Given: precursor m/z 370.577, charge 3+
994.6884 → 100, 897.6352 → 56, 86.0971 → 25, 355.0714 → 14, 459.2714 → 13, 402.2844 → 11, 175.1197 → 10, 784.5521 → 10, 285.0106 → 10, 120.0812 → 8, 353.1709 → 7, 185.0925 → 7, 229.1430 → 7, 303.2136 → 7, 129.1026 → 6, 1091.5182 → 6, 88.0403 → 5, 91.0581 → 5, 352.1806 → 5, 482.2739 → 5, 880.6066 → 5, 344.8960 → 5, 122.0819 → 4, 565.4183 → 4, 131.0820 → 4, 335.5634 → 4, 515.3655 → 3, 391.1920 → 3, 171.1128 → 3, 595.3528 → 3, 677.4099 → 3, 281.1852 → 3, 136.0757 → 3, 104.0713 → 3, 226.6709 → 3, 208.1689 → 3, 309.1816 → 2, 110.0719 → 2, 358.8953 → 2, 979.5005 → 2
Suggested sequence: DPIRILVKR (99%)
Modifications: none; Chemical formula: C50H92N16O12; Calculated monoisotopic mass: 1108.7081 Da; Bond coverage: 8 of 8; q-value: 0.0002; Protein: Eukaryotic initiation factor 4A-III (EIF4A3, P38919); Organism: Homo sapiens; Observed mass: 1108.709 Da; Residues the ladder does not order: none
What each peak is: 175.1197 -> y1, 303.2136 -> y2, 402.2844 -> y3, 515.3655 -> y4, 784.5521 -> y6, 897.6352 -> y7, 994.6884 -> y8, 482.2739 -> b4, 595.3528 -> b5, 880.6066 -> y7-NH3, 88.0403 -> a1, 185.0925 -> a2, 86.0971 -> imm L/I

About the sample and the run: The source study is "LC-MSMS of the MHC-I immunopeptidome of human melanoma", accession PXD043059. The sample was obtained from Homo sapiens. Recorded for this sample: extract: MHC class I immunoprecipitated peptides. Protease digestion: not performed. Instrument = orbitrap.